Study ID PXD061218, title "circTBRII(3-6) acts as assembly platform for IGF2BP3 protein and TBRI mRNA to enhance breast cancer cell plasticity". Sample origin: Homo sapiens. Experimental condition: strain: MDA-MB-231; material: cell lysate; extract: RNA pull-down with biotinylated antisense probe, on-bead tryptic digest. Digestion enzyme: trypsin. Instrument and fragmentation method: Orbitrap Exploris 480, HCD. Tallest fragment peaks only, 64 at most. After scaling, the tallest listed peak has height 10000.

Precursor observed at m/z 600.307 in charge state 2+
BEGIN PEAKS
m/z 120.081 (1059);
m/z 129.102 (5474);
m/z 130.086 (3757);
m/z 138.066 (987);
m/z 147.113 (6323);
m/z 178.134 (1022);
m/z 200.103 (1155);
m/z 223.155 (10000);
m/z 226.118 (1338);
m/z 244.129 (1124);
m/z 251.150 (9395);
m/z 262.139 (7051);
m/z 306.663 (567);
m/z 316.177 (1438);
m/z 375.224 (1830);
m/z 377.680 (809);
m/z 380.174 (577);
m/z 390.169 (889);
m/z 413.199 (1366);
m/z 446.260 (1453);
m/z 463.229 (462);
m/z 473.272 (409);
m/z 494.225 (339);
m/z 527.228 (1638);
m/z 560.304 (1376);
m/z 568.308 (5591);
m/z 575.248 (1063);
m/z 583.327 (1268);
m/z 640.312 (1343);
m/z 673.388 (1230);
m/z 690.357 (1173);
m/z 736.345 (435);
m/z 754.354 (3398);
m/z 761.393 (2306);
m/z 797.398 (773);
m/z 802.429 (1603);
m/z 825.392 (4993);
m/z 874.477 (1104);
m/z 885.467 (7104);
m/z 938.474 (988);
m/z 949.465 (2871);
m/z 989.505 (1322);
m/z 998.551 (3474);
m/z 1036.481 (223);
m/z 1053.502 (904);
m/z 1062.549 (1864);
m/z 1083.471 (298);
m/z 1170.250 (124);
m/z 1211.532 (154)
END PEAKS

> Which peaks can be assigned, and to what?
147.113,y1 +K
262.139,y2 +D
375.224,y3 +L
446.260,y4 +A
560.304,y5 +N
673.388,y6 +L
802.429,y7 +E
949.465,y8 +M(+15.99)
1062.549,y9 +L
251.150,b2 +HL
527.228,b4 +M(+15.99)E
640.312,b5 +L
754.354,b6 +N
377.680,b6++
825.392,b7 +A
413.199,b7++
938.474,b8 +L
1053.502,b9 +D
129.102,y1-H2O
130.086,y1-NH3
244.129,y2-H2O
885.467,y8-CH4SO
998.551,y9-CH4SO
380.174,b3-H2O
463.229,b4-CH4SO
690.357,b6-CH4SO
736.345,b6-H2O
761.393,b7-CH4SO
874.477,b8-CH4SO
989.505,b9-CH4SO
1036.481,b9-NH3
223.155,a2
797.398,a7
568.308,precursor-CH4SO++
390.169,int. LM(+15.99)E

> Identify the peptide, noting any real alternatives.
HLM(+15.99)ELNALDK - 0.99

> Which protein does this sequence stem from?
ATP-dependent DNA/RNA helicase DHX36 (DHX36, Q9H2U1), residues 673 to 682.

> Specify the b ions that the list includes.
b2, b4, b5, b6, b7, b8 and b9.

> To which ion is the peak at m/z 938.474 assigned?
It is b8 at m/z 938.474: the first 8 residues (HLMELNAL), charge 1+.